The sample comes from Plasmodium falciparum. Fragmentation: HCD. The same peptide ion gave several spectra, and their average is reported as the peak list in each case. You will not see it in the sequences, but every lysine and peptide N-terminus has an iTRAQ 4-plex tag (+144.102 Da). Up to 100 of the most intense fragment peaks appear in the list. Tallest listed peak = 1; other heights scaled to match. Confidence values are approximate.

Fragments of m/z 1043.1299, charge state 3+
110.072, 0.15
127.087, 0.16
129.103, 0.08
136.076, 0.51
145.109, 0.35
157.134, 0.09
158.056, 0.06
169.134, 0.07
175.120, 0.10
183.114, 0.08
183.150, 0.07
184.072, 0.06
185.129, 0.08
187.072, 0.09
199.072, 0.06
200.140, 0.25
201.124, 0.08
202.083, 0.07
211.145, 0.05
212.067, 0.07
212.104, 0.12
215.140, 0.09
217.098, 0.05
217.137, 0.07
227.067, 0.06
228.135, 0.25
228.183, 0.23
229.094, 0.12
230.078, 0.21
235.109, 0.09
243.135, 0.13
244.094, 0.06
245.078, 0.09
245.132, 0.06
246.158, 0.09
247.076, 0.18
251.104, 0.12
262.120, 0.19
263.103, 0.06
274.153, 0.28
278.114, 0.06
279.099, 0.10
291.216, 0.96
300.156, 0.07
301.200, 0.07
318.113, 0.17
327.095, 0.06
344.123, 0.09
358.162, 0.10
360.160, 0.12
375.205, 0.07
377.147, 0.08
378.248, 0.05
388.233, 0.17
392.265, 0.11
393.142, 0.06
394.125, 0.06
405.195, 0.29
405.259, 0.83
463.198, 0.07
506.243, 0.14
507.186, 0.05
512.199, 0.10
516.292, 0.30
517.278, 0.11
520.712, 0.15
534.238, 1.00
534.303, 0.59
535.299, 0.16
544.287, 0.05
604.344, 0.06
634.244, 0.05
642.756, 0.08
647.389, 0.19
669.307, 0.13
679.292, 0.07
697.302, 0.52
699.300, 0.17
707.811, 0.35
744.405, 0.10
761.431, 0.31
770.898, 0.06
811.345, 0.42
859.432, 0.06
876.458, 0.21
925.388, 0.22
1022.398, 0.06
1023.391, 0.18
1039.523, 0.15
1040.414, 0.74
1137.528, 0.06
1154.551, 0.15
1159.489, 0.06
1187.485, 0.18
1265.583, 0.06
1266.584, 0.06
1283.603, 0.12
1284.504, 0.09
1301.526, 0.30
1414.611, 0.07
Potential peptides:
- EMEYNNDFNLMDALEDYDNIENK (99%)
Mods: only the fixed ones
Molecular formula: C128[13C]6H199N31[15N]2O49S2
Monoisotopic mass: 3126.3678 Da
Residues the ladder does not order: M11-L14
Fragment matches: 136.076 immonium Y, 145.109 tag ion, 157.134 AL-CO internal, 185.129 AL internal, 187.072 DA internal, 200.140 NL-CO internal, 202.083 ND-CO internal, 215.140 LE-CO internal, 217.137 LM-CO internal, 227.067 ED-H2O internal, 228.135 NL internal, 229.094 NN internal, 230.078 ND internal, 235.109 DF-CO internal, 243.135 LE internal, 244.094 EN internal, 245.078 ED internal, 245.132 LM internal, 246.158 a1, 247.076 MD internal, 251.104 DY-CO internal, 262.120 FN internal, 263.103 DF internal, 274.153 b1, 278.114 YN internal, 279.099 DY internal, 291.216 y1, 300.156 DAL internal, 318.113 MDA internal, 344.123 NND internal, 358.162 LED internal, 360.160 LMD internal, 375.205 FNL internal, 377.147 NDF internal, 388.233 y2-NH3, 393.142 YDN internal, 394.125 DYD internal, 405.195 b2, 405.259 y2, 506.243 a3, 507.186 YNND internal, 516.292 y3-H2O, 517.278 y3-NH3, 534.238 b3, 534.303 y3, 535.299 y3+i, 647.389 y4, 669.307 a4, 679.292 b4-H2O, 697.302 b4, 744.405 y5-NH3, 761.431 y5, 811.345 b5, 859.432 y6-NH3, 876.458 y6, 925.388 b6, 1022.398 b7-H2O, 1023.391 b7-NH3, 1039.523 y7, 1040.414 b7, 1137.528 y8-NH3, 1154.551 y8, 1159.489 a8, 1187.485 b8, 1265.583 y9-H2O, 1266.584 y9-H2O+i, 1283.603 y9, 1284.504 b9-NH3, 1301.526 b9, 1414.611 b10